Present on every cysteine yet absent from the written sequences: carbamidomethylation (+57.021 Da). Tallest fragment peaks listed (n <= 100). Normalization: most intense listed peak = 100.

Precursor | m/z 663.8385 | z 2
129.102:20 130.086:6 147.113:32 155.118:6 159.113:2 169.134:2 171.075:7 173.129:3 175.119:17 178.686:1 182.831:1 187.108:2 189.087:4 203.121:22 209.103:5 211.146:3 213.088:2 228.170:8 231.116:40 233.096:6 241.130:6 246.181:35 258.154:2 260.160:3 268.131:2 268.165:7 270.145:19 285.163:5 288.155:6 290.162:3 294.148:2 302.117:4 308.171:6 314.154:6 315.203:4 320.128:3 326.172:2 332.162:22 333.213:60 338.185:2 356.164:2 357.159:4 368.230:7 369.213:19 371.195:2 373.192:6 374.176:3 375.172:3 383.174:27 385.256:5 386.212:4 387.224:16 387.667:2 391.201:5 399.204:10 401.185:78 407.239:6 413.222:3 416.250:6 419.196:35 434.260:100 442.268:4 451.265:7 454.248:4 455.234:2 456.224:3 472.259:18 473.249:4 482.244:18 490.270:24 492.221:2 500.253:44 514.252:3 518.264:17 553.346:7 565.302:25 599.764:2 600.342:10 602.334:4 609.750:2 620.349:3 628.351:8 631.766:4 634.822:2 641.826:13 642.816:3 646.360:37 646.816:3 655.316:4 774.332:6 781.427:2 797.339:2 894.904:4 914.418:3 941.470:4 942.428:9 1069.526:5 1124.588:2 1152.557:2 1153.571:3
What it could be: {"TRQCNNPAPLR": "90%"}
PTMs: only the fixed ones
Calculated monoisotopic mass: 1325.6623 Da
Precursor error: +0.1 ppm
Backbone bonds with an ion: 6 of 10
Protein: Complement component 6, duplicate 2 (LOC127370008, A0A8C4NZE6)
Species: Dicentrarchus labrax
Precursor neutral mass: 1325.662 Da
Identified fragments: 175.12: y1 | 385.26: y3 | 553.35: y5 | 781.43: y7 | 941.47: y8 | 1069.53: y9 | 258.15: b2 | 386.21: b3 | 774.33: b6 | 387.67: b6(2+) | 942.43: b8 | 1152.56: b10 | 368.23: y3-NH3 | 241.13: b2-NH3 | 655.32: precursor-NH3(2+)

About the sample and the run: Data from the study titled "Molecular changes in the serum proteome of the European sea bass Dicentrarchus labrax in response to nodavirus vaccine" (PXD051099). organism=Dicentrarchus labrax. Proteolysis was carried out with trypsin. Mass spectrometer used: Orbitrap Exploris 480.